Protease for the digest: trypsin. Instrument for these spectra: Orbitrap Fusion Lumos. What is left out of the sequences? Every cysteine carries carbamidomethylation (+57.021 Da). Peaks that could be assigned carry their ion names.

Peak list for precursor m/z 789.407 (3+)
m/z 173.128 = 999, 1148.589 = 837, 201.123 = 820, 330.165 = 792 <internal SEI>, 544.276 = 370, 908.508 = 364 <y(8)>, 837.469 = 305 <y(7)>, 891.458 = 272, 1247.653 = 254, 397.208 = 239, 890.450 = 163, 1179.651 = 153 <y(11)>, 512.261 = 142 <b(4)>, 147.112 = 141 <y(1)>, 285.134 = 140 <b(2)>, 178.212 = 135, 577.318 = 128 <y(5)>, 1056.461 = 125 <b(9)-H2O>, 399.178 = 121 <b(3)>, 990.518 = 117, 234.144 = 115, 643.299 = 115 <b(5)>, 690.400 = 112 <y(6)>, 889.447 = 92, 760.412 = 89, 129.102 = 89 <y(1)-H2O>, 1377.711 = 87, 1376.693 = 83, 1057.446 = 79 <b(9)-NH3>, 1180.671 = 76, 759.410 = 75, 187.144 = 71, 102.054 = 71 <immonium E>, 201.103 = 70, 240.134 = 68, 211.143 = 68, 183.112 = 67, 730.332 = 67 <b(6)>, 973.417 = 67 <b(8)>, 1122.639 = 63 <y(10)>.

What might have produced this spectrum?
1. FHNIMSNETIGTLAFLTSEIK, 99%

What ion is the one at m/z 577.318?
At m/z 577.318: y(5), corresponding to the last 5 residues (TSEIK), charge 1+.

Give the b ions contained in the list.
b2, b3, b4, b5, b6 and b8.

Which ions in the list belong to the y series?
y1, y5, y6, y7, y8, y10 and y11.